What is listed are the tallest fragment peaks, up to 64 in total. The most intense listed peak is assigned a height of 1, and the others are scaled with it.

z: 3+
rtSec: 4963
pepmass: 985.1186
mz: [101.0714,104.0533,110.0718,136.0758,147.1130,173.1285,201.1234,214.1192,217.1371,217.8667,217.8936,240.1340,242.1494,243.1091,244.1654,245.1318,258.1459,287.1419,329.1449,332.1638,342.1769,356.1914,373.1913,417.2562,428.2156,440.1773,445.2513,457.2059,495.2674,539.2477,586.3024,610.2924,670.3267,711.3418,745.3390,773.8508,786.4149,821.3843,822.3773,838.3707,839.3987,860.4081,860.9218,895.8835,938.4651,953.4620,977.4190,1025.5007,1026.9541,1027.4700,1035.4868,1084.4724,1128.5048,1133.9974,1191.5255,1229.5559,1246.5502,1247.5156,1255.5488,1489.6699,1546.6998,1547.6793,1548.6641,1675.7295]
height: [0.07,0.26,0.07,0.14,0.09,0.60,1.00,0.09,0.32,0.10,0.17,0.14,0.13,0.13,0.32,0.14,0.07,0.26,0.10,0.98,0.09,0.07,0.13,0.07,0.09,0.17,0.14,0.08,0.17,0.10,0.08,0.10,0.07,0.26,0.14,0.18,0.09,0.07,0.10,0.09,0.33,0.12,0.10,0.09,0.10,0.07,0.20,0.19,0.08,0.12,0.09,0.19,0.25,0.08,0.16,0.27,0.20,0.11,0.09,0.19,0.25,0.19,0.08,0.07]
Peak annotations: y1 = 147.1130, y2 = 244.1654, y4 = 495.2674, y5 = 610.2924, y6 = 711.3418, y7 = 839.3987, y8 = 938.4651, y9 = 1025.5007, y10 = 1128.5048, y11 = 1229.5559, y13 = 1489.6699, y13++ = 745.3390, y14 = 1546.6998, y14++ = 773.8508, y15 = 1675.7295, y15++ = 838.3707, y16++ = 895.8835, y17++ = 977.4190, y18++ = 1026.9541, y19++ = 1084.4724, y20++ = 1133.9974, b2 = 201.1234, b3 = 332.1638, b4 = 445.2513, b7 = 786.4149, y7-H2O = 821.3843, y7-NH3 = 822.3773, y22-NH3++ = 1246.5502, b6-NH3 = 670.3267, a2 = 173.1285, internal NV = 214.1192, internal IM-CO = 217.1371, internal IQ = 242.1494, internal QN = 243.1091, internal IM = 245.1318, internal NVD = 329.1449, internal QNV = 342.1769, internal IQN = 356.1914, internal MIQ = 373.1913, internal NVDV = 428.2156, internal QNVD = 457.2059, imm. Q = 101.0714, imm. M = 104.0533, imm. H = 110.0718, imm. Y = 136.0758
Proposed peptide: SIMIQNVDVYDEGPYTCSVQTDNHPK, probability 99%
Modifications: none
Chemical formula: C126H193N33O45S2
Precursor mass error: +2.4 ppm
Cleavages seen: 21 of 25
Protein match: Opioid binding protein/cell adhesion molecule-like (Opcml, G5E8G3)
Precursor neutral mass: 2952.334 Da
Peptide ends: one end was not made by the enzyme

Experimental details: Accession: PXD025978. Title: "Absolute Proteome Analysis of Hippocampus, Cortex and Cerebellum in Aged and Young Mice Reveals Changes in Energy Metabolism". Taxonomy: Mus musculus. Recorded for this sample: strain: C57BL/10J; extract: SDS lysate, MED FASP LysC and trypsin digest. Protease: trypsin. Instrument: Q Exactive HF (fragmentation by HCD).